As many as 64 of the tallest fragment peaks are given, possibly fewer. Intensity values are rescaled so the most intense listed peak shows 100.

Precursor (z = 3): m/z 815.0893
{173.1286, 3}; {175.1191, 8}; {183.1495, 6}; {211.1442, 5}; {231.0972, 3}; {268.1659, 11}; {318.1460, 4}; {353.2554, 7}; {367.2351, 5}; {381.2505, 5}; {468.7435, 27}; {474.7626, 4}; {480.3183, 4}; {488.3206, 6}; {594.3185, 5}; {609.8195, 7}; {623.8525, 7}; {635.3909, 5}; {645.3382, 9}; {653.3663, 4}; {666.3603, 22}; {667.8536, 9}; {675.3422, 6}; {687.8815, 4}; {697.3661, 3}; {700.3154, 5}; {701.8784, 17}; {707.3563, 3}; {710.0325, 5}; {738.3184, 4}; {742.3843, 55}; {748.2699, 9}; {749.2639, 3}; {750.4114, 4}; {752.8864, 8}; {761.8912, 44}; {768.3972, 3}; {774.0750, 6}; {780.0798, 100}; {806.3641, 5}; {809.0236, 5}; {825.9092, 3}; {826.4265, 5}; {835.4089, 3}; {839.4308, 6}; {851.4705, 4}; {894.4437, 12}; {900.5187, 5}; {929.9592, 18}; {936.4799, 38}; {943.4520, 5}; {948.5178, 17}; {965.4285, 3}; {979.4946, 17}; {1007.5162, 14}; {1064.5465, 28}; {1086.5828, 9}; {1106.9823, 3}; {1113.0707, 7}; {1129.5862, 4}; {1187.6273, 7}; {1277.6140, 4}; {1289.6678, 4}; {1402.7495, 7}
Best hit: none found
Neutral mass: 2442.246 Da

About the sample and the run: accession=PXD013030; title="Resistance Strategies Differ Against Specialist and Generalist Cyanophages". Recorded for this sample: organism: Synechococcus; treatment: cyanophage infection. The digesting enzyme was trypsin. Instrument and fragmentation method: Q Exactive, HCD.